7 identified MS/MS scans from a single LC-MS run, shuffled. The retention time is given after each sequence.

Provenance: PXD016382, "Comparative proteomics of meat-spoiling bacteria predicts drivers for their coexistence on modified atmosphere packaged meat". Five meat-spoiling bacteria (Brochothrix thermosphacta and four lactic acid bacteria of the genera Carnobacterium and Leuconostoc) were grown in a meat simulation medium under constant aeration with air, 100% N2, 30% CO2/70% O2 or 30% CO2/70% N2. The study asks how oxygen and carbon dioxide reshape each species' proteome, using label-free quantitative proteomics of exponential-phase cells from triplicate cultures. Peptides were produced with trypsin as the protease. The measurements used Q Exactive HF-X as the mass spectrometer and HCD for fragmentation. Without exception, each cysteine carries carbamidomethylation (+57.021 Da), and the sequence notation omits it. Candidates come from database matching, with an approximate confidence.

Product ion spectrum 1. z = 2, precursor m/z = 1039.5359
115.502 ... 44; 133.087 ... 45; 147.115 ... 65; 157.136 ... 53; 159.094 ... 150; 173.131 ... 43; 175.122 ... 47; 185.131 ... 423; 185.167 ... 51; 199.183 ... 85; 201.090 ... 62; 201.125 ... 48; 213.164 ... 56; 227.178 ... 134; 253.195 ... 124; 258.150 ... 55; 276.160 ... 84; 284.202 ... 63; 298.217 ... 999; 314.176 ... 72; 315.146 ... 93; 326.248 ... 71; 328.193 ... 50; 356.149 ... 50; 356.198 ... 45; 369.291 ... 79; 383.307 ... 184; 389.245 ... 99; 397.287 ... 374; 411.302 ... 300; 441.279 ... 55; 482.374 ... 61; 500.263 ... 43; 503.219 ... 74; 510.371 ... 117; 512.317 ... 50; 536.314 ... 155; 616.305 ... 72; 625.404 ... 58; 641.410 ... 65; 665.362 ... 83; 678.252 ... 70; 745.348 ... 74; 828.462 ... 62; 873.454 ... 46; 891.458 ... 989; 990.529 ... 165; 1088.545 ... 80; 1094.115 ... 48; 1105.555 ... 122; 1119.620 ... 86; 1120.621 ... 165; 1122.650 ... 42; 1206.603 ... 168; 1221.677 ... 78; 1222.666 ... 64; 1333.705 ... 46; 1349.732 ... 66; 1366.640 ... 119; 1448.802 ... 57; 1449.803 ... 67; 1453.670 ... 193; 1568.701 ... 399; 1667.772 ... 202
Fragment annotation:
y(1): 147.115
a(2): 157.136
b(2): 185.131
internal-LV-CO: 185.167
internal-LL-CO: 199.183
internal-LV: 213.164
internal-LL: 227.178
y(2)-H2O: 258.150
y(2): 276.160
b(3): 298.217
internal-LLV: 326.248
internal-LVD: 328.193
internal-PEE: 356.149
a(4): 383.307
y(3): 389.245
internal-ALLV: 397.287
b(4): 411.302
internal-LLVD: 441.279
a(5): 482.374
internal-PEEF: 503.219
b(5): 510.371
y(4): 536.314
internal-PEEFI: 616.305
b(6): 625.404
y(5): 665.362
internal-PEEFIE: 745.348
y(7)-H2O: 873.454
y(7): 891.458
y(8): 990.529
b(10): 1088.545
y(9): 1105.555
y(10): 1206.603
y(11): 1366.640
y(12): 1453.670
y(13): 1568.701
y(14): 1667.772
Interpretation: IALLVDSCTDVPEEFIEK
Est. probability: 99%
Retention time: 58.3 min

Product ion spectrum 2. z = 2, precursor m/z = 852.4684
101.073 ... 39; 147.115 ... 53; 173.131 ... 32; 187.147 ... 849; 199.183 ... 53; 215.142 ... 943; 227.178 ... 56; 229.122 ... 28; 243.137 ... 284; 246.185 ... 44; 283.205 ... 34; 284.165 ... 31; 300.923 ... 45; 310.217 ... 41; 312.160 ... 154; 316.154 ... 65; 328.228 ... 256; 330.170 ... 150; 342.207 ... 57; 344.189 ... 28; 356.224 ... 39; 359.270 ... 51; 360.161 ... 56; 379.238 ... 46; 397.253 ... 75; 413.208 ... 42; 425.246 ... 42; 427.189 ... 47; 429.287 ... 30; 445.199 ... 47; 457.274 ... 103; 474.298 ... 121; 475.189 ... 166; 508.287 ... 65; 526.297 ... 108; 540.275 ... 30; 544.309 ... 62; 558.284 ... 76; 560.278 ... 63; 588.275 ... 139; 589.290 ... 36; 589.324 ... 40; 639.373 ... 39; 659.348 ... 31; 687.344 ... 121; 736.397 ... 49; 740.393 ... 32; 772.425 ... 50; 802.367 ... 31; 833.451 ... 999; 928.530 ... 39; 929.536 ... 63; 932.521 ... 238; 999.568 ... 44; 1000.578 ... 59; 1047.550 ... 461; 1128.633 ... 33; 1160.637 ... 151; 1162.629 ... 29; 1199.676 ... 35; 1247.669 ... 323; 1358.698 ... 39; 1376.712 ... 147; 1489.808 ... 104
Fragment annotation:
y(1): 147.115
a(2): 187.147
internal-IL-CO: 199.183
b(2): 215.142
internal-IL: 227.178
internal-ID: 229.122
internal-LE: 243.137
y(2): 246.185
b(3)-H2O: 310.217
internal-DVP: 312.160
internal-SID: 316.154
b(3): 328.228
internal-LES: 330.170
internal-ILE: 356.224
y(3): 359.270
internal-PFD: 360.161
internal-IDVP: 425.246
internal-ESID: 445.199
b(4): 457.274
y(4): 474.298
internal-PFDD: 475.189
b(5)-H2O: 526.297
b(5): 544.309
internal-PFDDI: 588.275
y(5): 589.324
internal-PFDDIV: 687.344
y(6): 736.397
b(7): 772.425
y(7): 833.451
y(8): 932.521
y(9): 1047.550
y(10): 1160.637
y(11): 1247.669
y(12)-H2O: 1358.698
y(12): 1376.712
y(13): 1489.808
Interpretation: TILESIDVPFDDIVK
Est. probability: 99%
Retention time: 62.4 min

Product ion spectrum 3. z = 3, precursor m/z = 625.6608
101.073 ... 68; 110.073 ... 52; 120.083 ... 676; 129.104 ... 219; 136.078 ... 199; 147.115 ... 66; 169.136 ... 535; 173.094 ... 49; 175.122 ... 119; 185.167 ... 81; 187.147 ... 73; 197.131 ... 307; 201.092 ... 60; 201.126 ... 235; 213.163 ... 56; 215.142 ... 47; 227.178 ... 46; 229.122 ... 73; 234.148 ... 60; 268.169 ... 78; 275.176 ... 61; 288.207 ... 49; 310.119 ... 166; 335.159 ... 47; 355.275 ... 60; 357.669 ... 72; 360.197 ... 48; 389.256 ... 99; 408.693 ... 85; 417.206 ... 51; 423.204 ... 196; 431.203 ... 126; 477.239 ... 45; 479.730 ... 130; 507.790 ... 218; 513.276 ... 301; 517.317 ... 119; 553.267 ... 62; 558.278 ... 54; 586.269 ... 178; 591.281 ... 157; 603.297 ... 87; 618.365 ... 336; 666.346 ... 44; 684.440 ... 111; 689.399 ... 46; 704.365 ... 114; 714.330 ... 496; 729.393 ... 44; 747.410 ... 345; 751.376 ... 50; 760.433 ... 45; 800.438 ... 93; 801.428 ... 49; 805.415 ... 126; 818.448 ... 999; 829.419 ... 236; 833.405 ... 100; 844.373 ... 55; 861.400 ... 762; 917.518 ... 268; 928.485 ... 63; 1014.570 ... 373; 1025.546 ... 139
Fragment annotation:
immonium Q: 101.073
immonium H: 110.073
immonium F: 120.083
immonium Y: 136.078
internal-PV-CO: 169.136
y(1): 175.122
internal-TL-CO: 187.147
internal-PV: 197.131
internal-TL: 215.142
internal-PVA: 268.169
y(2): 288.207
b(3): 310.119
b(6)(2+): 357.669
y(3): 389.256
b(4): 423.204
b(7)(2+): 431.203
b(8)(2+): 479.730
y(9)(2+): 507.790
y(4): 517.317
a(5): 558.278
b(5): 586.269
y(5): 618.365
b(6): 714.330
y(6)-H2O: 729.393
y(6): 747.410
y(7)-H2O: 800.438
y(7)-NH3: 801.428
y(7): 818.448
a(7): 833.405
b(7)-NH3: 844.373
b(7): 861.400
y(8): 917.518
y(9): 1014.570
Interpretation: DGHLYQFPVAETQTLR
Est. probability: 99%
Retention time: 49.0 min

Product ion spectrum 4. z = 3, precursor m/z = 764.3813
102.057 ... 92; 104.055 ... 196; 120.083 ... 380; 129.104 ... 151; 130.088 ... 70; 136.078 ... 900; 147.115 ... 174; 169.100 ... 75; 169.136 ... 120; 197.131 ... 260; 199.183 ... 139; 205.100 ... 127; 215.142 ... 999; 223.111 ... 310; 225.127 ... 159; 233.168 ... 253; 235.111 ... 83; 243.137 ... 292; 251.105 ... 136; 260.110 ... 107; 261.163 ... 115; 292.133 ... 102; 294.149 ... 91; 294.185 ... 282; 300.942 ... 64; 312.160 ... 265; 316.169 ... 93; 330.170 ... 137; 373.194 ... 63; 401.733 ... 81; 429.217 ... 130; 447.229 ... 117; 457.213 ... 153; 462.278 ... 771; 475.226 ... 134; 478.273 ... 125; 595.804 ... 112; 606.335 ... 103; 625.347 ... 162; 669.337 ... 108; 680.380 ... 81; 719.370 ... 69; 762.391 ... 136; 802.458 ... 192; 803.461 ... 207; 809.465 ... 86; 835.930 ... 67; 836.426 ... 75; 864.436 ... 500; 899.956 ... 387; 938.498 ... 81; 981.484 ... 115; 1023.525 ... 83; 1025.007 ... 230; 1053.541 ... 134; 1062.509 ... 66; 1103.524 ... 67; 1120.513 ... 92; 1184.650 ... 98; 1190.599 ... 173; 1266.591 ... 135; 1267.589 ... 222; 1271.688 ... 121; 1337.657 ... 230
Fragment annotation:
a(1): 102.057
immonium F: 120.083
y(1)-H2O: 129.104
y(1)-NH3: 130.088
immonium Y: 136.078
y(1): 147.115
internal-PA: 169.100
internal-GF: 205.100
a(2): 215.142
internal-SY-CO: 223.111
b(2)-H2O: 225.127
internal-YA: 235.111
b(2): 243.137
internal-SY: 251.105
internal-YAG: 292.133
y(2): 294.185
b(3)-H2O: 312.160
internal-PAF: 316.169
b(3): 330.170
y(4): 462.278
b(4)-H2O: 475.226
y(10)(2+): 595.804
y(5): 625.347
y(11)(2+): 669.337
y(13)(2+): 762.391
y(7): 809.465
y(14)(2+): 835.930
y(14)(2+) isotope: 836.426
y(15)(2+): 864.436
y(16)(2+): 899.956
y(17)(2+): 981.484
y(18)(2+): 1025.007
y(9): 1053.541
y(10): 1190.599
Interpretation: ELSYAGFSVFHDEALYPAFK
Est. probability: 99%
Retention time: 59.0 min

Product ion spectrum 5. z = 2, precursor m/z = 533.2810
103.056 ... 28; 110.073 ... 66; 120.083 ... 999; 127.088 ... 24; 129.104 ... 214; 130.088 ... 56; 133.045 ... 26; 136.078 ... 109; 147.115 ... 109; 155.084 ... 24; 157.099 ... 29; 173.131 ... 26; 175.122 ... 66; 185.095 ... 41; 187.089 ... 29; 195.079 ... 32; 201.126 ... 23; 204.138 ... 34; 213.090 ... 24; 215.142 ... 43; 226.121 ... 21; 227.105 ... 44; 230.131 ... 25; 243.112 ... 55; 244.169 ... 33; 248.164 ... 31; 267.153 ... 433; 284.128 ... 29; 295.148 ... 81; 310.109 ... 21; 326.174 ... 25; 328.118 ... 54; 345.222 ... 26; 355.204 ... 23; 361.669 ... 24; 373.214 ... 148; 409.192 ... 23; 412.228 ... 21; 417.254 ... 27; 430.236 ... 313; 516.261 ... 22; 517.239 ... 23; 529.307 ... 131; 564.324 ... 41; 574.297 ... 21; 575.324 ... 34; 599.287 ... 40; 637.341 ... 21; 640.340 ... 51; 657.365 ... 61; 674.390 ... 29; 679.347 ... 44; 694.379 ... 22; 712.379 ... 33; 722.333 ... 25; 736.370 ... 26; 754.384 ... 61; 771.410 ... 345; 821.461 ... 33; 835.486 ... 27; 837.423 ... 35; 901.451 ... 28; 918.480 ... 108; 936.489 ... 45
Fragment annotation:
immonium F: 120.083
internal-GP-CO: 127.088
y(1)-H2O: 129.104
y(1)-NH3: 130.088
y(1): 147.115
internal-GP: 155.084
internal-VG: 157.099
internal-PE: 227.105
internal-NQ: 243.112
a(2): 267.153
internal-GPE: 284.128
b(2): 295.148
y(3)-H2O: 355.204
y(3): 373.214
b(3): 409.192
y(4)-H2O: 412.228
y(4): 430.236
y(5): 529.307
y(6)-NH3: 640.340
y(6): 657.365
y(7)-NH3: 754.384
y(7): 771.410
y(8)-NH3: 901.451
y(8): 918.480
Interpretation: FFNQVGPEK
Est. probability: 99%
Probable co-eluting peptide: ETGTDFIER, 2+, precursor 534.26. Ions: y(1) 175.122, y(3) 417.254, y(4) 564.324, y(5) 679.347, y(7) 837.423
Retention time: 37.3 min

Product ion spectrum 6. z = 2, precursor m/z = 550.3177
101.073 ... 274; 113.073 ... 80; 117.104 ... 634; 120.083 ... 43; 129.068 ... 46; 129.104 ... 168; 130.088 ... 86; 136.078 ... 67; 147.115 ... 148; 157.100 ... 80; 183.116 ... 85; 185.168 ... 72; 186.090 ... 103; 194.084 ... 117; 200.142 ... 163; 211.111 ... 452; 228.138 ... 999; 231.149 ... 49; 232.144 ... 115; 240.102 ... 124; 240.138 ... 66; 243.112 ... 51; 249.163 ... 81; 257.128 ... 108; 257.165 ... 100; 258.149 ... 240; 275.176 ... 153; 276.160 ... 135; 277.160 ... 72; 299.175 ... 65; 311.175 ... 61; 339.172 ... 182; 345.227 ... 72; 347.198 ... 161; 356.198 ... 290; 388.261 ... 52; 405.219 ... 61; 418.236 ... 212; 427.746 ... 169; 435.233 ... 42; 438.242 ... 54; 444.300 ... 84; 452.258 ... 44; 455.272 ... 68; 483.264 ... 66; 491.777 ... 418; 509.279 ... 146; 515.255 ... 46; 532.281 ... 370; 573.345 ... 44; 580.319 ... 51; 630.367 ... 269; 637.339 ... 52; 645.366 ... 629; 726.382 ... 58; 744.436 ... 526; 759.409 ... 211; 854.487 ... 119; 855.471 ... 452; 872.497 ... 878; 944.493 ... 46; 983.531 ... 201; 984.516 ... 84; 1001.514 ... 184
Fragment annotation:
immonium Q: 101.073
y(1)-H2O: 129.104
y(1)-NH3: 130.088
y(1): 147.115
internal-NA: 186.090
a(2): 200.142
b(2)-NH3: 211.111
b(2): 228.138
internal-QQ: 257.128
y(2)-H2O: 258.149
y(2): 276.160
internal-LNA: 299.175
b(3)-NH3: 339.172
y(3): 347.198
b(3): 356.198
y(4): 418.236
y(8)-H2O(2+): 427.746
b(4)-NH3: 438.242
b(4): 455.272
y(9)-H2O(2+): 491.777
y(5)-NH3: 515.255
y(5): 532.281
y(6): 645.366
y(7): 744.436
y(8)-H2O: 854.487
y(8)-NH3: 855.471
y(8): 872.497
y(9)-NH3: 983.531
Interpretation: VQQVLNAAEK
Est. probability: 99%
Retention time: 30.8 min

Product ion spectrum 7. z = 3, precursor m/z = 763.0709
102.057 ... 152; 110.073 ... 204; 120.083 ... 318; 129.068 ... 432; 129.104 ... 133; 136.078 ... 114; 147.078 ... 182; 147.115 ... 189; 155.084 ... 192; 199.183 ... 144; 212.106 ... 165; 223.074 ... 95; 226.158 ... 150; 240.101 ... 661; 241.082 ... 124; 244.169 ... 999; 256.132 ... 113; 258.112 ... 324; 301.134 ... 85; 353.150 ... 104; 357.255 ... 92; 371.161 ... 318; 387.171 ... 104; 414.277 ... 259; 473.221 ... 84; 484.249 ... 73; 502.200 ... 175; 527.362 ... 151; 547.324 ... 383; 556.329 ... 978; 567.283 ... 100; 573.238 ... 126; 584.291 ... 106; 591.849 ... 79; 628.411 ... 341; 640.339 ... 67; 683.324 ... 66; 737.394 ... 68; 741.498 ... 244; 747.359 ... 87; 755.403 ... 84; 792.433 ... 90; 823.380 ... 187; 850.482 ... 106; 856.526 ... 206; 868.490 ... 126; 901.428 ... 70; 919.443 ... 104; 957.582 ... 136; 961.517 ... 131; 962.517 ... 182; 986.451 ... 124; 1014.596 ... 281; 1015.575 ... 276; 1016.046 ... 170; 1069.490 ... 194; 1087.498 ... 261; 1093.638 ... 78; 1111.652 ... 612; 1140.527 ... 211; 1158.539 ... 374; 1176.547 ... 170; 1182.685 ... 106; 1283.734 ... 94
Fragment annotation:
a(1): 102.057
immonium H: 110.073
immonium F: 120.083
y(1)-H2O: 129.104
immonium Y: 136.078
y(1): 147.115
internal-PG: 155.084
y(2)-H2O: 226.158
b(2)-H2O: 240.101
b(2)-NH3: 241.082
y(2): 244.169
internal-PGT: 256.132
b(2): 258.112
internal-HY: 301.134
y(3): 357.255
internal-PGTD: 371.161
b(3)-H2O: 387.171
y(4): 414.277
internal-HYTA: 473.221
internal-PGTDL: 484.249
b(4)-H2O: 502.200
y(5): 527.362
y(11)-H2O(2+): 547.324
y(11)(2+): 556.329
b(5)-H2O: 573.238
y(12)(2+): 591.849
y(6): 628.411
y(7): 741.498
y(15)(2+): 792.433
b(7)-H2O: 823.380
y(8): 856.526
y(9): 957.582
b(8)-H2O: 986.451
y(10): 1014.596
b(9)-H2O: 1087.498
y(11)-H2O: 1093.638
y(11): 1111.652
b(10)-H2O: 1158.539
b(10): 1176.547
y(12): 1182.685
y(13): 1283.734
Interpretation: EQFDALHYTAPGTDLTIGLPK
Est. probability: 99%
Retention time: 55.7 min